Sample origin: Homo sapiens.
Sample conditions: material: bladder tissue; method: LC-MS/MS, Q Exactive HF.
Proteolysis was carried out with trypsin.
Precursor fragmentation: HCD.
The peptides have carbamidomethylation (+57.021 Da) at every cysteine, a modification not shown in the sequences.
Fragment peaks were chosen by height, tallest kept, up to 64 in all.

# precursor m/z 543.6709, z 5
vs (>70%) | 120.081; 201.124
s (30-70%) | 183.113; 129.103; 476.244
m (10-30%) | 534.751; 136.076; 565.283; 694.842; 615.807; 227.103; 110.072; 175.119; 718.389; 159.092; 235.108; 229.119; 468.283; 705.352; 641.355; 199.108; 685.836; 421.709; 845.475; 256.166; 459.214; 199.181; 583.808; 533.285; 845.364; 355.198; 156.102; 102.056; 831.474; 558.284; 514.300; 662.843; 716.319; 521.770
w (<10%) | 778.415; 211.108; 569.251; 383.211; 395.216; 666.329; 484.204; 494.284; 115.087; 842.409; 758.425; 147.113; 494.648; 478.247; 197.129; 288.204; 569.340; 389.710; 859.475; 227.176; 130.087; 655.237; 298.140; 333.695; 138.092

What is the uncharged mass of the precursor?
M = (m/z − 1.00728) × 5 = 2713.318 Da.

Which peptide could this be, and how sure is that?
EVPEKLPEAADFGTTSSLHFVHM(+15.99)R
Certainty: almost certain

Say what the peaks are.
120.08 F immonium, 201.12 a2, 565.28 y9++, 694.84 y12++, 615.81 y10++, 227.10 int(PE), 110.07 H immonium, 175.12 y1, 229.12 b2, 468.28 int(PEKL), 705.35 y5, 641.36 y5-CH4SO, 199.11 int(PE-CO), 685.84 y12-H2O++, 421.71 y6++, 459.21 y3, 583.81 y10-CH4SO++, 533.29 y9-CH4SO++, 355.20 int(PEK), 102.06 a1, 558.28 y4, 662.84 y12-CH4SO++, 521.77 y8++, 778.42 y6-CH4SO, 211.11 b2-H2O, 395.22 y3-CH4SO, 666.33 y11++, 484.20 int(PEAAD), 494.28 y4-CH4SO, 842.41 y6, 478.25 y7++, 197.13 int(VP), 389.71 y6-CH4SO++, 298.14 int(PEA)

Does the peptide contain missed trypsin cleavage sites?
The sequence shows 1: after K5.

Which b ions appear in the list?
b2.

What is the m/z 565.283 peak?
The peak at m/z 565.283 comes from y9++, that is, the last 9 residues (SSLHFVHMR), charge 2+.